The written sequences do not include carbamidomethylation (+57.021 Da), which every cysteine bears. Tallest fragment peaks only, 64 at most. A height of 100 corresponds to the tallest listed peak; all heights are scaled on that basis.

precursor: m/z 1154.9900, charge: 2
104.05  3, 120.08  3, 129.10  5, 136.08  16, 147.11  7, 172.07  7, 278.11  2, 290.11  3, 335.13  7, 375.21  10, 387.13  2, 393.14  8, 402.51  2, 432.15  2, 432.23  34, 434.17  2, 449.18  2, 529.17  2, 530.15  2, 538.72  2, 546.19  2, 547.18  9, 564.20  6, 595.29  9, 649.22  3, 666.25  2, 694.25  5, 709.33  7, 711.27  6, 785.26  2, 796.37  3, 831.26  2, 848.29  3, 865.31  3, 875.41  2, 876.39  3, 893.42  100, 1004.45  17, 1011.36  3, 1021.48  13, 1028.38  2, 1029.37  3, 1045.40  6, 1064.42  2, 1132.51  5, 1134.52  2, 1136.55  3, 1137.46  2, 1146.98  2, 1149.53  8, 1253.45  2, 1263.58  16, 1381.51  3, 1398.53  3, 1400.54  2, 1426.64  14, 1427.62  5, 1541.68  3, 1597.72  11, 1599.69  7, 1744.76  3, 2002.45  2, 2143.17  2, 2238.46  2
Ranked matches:
1. GNYNDFGNYNQQPSNYGPMK picked at isotope +1: 0.90
Modified residues: none
Monoisotopic mass: 2306.9651 Da
Explained intensity: 84%
Bond coverage: 16 of 19
Measured neutral mass: 2307.965 Da (M+1 peak)
Order taken from the database: G1-N2, G7-N8, P18-M19
Matched peaks:
* 147.11 = y(1)
* 375.21 = y(3)
* 432.23 = y(4)
* 595.29 = y(5)
* 709.33 = y(6)
* 796.37 = y(7)
* 893.42 = y(8)
* 1021.48 = y(9)
* 1149.53 = y(10)
* 1263.58 = y(11)
* 1426.64 = y(12)
* 1597.72 = y(14)
* 172.07 = b(2)
* 335.13 = b(3)
* 449.18 = b(4)
* 564.20 = b(5)
* 711.27 = b(6)
* 1045.40 = b(9)
* 129.10 = y(1)-H2O
* 875.41 = y(8)-H2O
* 876.39 = y(8)-NH3
* 1004.45 = y(9)-NH3
* 1132.51 = y(10)-NH3
* 432.15 = b(4)-NH3
* 546.19 = b(5)-H2O
* 547.18 = b(5)-NH3
* 694.25 = b(6)-NH3
* 865.31 = b(8)-NH3
* 1028.38 = b(9)-NH3
* 1398.53 = b(12)-NH3
* 278.11 = internal NY
* 393.14 = internal YND
* 434.17 = internal NDFG
* 104.05 = Imm-M
* 120.08 = Imm-F
* 136.08 = Imm-Y
* 1029.37 = b(9)-NH3 13C

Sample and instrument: The sample derives from Homo sapiens. Recorded for this sample: strain: K562; material: nuclear fraction; extract: total protein; method: nanoLC-MS/MS Q Exactive Plus, data-dependent. Ions fragmented via HCD.